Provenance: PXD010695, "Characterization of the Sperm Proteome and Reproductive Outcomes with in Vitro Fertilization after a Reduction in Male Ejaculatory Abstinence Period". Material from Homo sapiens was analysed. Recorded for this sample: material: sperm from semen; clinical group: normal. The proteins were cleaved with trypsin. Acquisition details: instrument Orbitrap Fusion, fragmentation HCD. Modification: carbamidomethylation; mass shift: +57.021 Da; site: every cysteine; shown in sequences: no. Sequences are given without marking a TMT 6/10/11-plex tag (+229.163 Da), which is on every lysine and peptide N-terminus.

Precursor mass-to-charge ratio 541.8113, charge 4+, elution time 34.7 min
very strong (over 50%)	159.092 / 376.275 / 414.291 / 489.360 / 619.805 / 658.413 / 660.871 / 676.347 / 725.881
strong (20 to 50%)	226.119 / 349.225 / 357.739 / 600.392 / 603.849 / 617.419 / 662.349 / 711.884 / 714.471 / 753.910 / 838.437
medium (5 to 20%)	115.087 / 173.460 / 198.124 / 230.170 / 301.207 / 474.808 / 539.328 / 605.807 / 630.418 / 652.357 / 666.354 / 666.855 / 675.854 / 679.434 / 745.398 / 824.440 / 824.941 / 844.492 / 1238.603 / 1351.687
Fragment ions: {"imm(W)": 159.09, "internal PQ-CO": 198.12, "internal PQ": 226.12, "whole tag": 230.17, "b1": 301.21, "y4-NH3^2": 349.23, "y4^2": 357.74, "y1": 376.28, "b2": 414.29, "y2": 489.36, "y7^2": 539.33, "y3-NH3": 600.39, "y8^2": 603.85, "y3": 617.42, "a4": 630.42, "y9-NH3^2": 652.36, "b4": 658.41, "y9^2": 660.87, "y4": 714.47, "y10-NH3^2": 745.40, "y10^2": 753.91, "b5": 844.49, "b8": 1238.60, "b9": 1351.69}
Match: ALPFWNEEIVPQIK, carrying a sodium ion in place of a proton (+21.982 Da) at an undetermined site [probable, 90%]